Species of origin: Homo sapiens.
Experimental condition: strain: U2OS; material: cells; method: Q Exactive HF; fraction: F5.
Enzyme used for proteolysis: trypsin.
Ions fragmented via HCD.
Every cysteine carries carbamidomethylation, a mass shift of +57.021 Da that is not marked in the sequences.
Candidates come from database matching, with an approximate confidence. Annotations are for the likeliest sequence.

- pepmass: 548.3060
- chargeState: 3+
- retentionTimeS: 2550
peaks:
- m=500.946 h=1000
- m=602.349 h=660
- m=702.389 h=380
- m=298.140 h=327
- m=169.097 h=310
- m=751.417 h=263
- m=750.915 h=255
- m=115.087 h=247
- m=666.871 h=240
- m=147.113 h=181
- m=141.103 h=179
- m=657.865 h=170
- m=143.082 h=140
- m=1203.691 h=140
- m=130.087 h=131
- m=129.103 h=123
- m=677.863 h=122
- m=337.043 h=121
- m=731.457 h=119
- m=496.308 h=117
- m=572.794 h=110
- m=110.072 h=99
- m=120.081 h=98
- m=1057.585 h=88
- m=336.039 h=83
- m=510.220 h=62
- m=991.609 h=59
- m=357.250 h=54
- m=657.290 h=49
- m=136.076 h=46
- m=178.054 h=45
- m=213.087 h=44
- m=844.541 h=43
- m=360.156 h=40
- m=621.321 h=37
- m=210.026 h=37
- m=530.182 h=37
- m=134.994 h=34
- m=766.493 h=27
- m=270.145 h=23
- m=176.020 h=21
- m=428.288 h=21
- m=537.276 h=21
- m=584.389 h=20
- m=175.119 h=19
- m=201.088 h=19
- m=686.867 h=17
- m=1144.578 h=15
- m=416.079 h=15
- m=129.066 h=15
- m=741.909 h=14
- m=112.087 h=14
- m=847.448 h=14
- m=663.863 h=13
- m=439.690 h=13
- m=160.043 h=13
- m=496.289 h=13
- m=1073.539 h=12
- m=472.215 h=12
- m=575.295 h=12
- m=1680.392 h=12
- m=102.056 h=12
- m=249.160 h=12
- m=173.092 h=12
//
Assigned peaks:
147.11  y1
357.25  y3
428.29  y4
584.39  y5
731.46  y6
844.54  y7
991.61  y8
496.31  y8++
1203.69  y10
602.35  y10++
666.87  y11++
702.39  y12++
750.92  y13++
500.95  y13+++
143.08  b2
129.10  y1-H2O
130.09  y1-NH3
657.87  y11-H2O++
741.91  y13-H2O++
115.09  a2
141.10  int AP-CO
169.10  int AP
173.09  int AE-CO
201.09  int AE
213.09  int PD
298.14  int PAE
360.16  int PDF
510.22  int PAEPD
657.29  int PAEPDF
102.06  Imm-E
112.09  Imm-R-NH3
120.08  Imm-F
751.42  y13++ isotope
First choice: AAPAEPDFIFRAPIK, 99%
Cleavages seen: 11 of 14
Protein match: E3 ubiquitin-protein ligase RNF169 (RNF169, Q8NCN4)
Species: Homo sapiens
Observed mass: 1641.896 Da
Residues the ladder does not order: P6-D7, P13-I14